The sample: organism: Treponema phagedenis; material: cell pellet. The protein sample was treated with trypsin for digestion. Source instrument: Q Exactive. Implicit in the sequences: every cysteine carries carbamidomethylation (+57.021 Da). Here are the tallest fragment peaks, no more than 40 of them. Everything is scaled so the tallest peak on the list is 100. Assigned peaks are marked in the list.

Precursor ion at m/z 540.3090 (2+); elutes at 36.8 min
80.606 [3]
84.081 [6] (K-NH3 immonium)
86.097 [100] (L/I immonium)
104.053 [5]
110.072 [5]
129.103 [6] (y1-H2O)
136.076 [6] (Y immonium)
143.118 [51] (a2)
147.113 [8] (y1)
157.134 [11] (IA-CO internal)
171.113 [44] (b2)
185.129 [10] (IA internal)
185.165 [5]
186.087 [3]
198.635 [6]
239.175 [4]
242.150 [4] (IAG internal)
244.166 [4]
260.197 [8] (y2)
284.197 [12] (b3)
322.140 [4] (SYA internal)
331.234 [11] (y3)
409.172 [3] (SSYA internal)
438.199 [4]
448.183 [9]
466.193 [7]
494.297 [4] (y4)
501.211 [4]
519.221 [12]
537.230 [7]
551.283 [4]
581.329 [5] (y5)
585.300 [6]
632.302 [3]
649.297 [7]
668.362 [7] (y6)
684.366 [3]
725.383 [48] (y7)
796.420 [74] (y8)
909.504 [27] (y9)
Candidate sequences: {"AVIAGSSYAIK": 0.99}
Elemental formula: C49H82N12O15 | Calculated mass: 1078.6023 Da | Mass error: +1.1 ppm | Stretches of unproven order: A1-V2